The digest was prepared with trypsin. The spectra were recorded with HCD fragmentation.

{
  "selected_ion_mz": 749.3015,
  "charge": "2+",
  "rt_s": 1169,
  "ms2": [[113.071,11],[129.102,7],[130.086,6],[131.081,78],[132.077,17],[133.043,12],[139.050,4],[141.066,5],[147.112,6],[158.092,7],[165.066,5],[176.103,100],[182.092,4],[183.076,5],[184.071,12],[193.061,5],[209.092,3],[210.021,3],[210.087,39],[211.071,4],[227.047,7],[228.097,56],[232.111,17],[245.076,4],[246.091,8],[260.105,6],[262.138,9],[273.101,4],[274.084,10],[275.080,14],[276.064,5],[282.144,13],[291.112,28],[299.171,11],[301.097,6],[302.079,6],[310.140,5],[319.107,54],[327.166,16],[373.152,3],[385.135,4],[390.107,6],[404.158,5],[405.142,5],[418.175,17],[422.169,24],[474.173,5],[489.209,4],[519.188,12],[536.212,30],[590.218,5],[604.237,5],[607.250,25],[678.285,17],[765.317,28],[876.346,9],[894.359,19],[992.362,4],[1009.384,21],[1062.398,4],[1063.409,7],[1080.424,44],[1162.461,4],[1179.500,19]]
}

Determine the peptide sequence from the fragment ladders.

Precursor neutral mass is 1496.588 Da (m/z 749.3015, charge state 2+).

y ions, from the C-terminus, starting at water plus a proton (19.018):
y1 147.112: +128.094 = K
y2 262.138: +115.026 = D
y3 422.169: +160.031 = C(+57.02)
y4 536.212: +114.043 = N
y5 607.250: +71.038 = A
y6 678.285: +71.035 = A
y7 765.317: +87.032 = S
y8 894.359: +129.042 = E
y9 1009.384: +115.025 = D
y10 1080.424: +71.040 = A
y11 1179.500: +99.076 = V
From the last y ion to the intact peptide (MH+): 318.10 = a gap, left open

We read the b series from the N-terminus, starting from a proton (1.007):
b? 319.107: +318.100 = a gap, left open
b? 418.175: +99.068 = V
b? 489.209: +71.034 = A
b? 604.237: +115.028 = D

These steps get as far as [318.100]VADESAANC(cam)DK, leaving the gaps open.

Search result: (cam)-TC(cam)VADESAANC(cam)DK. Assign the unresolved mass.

- (cam)-TC(cam): calculated 318.100, observed 318.100
Calculated mass 1496.587 Da; observed 1496.588 Da.

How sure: 0.85
Annotated peaks:
* 129.102 = y1-H2O
* 130.086 = y1-NH3
* 131.081 = a1
* 133.043 = C(cam) immonium
* 147.112 = y1
* 232.111 = internal C(cam)V-CO
* 245.076 = internal DE
* 260.105 = internal C(cam)V
* 262.138 = y2
* 275.080 = internal NC(cam)
* 276.064 = internal C(cam)D
* 291.112 = a2
* 301.097 = b2-H2O
* 319.107 = b2
* 390.107 = internal NC(cam)D
* 404.158 = y3-H2O
* 405.142 = y3-NH3
* 418.175 = b3
* 422.169 = y3
* 489.209 = b4
* 519.188 = y4-NH3
* 536.212 = y4
* 590.218 = y5-NH3
* 604.237 = b5
* 607.250 = y5
* 678.285 = y6
* 765.317 = y7
* 876.346 = y8-H2O
* 894.359 = y8
* 992.362 = y9-NH3
* 1009.384 = y9
* 1080.424 = y10
* 1162.461 = y11-NH3
* 1179.500 = y11